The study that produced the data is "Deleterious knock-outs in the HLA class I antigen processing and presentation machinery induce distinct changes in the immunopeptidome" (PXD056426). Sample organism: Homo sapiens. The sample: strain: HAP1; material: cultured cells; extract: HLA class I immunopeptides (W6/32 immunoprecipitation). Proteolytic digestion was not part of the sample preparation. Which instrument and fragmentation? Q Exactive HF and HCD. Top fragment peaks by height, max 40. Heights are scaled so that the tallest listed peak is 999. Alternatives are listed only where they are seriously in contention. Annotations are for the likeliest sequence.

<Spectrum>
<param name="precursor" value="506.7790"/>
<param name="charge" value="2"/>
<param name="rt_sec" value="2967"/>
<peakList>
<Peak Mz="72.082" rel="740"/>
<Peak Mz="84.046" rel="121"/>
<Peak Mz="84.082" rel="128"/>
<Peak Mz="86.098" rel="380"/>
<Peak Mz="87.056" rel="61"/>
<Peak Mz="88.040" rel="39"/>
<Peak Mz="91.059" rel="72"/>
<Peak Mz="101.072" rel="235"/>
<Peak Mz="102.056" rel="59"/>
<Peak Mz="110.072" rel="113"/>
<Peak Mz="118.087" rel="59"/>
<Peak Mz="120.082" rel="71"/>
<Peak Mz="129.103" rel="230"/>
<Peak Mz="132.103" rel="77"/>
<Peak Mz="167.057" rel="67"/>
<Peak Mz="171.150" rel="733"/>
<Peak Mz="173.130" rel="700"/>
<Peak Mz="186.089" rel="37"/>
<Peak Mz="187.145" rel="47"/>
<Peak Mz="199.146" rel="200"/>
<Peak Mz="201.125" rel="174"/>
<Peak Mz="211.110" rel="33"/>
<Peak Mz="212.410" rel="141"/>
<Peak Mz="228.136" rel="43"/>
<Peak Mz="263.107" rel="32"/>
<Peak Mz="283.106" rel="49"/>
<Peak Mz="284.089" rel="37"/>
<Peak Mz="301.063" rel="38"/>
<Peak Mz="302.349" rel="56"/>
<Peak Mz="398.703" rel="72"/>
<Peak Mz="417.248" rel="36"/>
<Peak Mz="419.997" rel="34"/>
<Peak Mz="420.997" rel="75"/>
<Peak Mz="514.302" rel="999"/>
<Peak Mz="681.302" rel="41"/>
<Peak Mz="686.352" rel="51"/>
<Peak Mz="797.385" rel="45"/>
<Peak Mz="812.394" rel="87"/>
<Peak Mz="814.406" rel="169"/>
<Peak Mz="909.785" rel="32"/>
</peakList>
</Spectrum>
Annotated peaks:
  72.082 imm. V
  84.046 imm. E-H2O
  86.098 imm. L/I
  88.040 imm. D
  101.072 imm. Q
  102.056 imm. E
  132.103 y1
  171.150 a2
  186.089 int QG
  199.146 b2
  228.136 int VQ
  398.703 y7-H2O²⁺
  417.248 y3
  514.302 y4
  686.352 y6
  797.385 y7-NH3
  814.406 y7
Top candidate: VVQGDPREL [high, 99%]
PTMs: none; Molecular formula: C43H73N13O15; Theoretical neutral mass: 1011.5349 Da; Precursor error: +8.4 ppm; Backbone bonds with an ion: 5 of 8; Protein match: Sortilin-related receptor (SORL1, Q92673); Order not fixed by the main ion series: G4-D5, R7-E8